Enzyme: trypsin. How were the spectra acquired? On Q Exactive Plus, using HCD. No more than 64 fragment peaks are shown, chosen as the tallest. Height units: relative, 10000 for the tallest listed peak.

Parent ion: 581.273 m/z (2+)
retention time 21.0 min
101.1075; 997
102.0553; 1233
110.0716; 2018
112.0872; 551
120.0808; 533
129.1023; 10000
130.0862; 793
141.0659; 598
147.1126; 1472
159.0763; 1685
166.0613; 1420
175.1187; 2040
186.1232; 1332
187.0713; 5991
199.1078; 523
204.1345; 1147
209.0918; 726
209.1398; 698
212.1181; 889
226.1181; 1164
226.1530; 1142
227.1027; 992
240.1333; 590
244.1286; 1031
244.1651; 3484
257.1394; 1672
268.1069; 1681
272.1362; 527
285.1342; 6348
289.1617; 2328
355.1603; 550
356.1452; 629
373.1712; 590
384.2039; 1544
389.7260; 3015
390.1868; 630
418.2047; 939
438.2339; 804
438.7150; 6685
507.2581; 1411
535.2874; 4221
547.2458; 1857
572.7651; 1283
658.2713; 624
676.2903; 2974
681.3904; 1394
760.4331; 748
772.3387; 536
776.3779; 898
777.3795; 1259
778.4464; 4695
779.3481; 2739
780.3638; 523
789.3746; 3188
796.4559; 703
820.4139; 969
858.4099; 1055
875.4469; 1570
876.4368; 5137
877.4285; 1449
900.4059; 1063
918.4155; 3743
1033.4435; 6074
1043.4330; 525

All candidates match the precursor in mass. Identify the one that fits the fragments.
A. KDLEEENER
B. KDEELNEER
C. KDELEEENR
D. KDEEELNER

Option C, KDELEEENR. Matching b and y ions: 7 for A, 7 for B, 10 for C and 7 for D.

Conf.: near certain
Ions assigned: 175.1187 [y1]; 289.1617 [y2]; 418.2047 [y3]; 547.2458 [y4]; 676.2903 [y5]; 789.3746 [y6]; 918.4155 [y7]; 1033.4435 [y8]; 244.1286 [b2]; 373.1712 [b3]; 272.1362 [y2-NH3]; 900.4059 [y7-H2O]; 226.1181 [b2-H2O]; 227.1027 [b2-NH3]; 355.1603 [b3-H2O]; 356.1452 [b3-NH3]; 101.1075 [a1]; 102.0553 [imm E]; 112.0872 [imm R-NH3]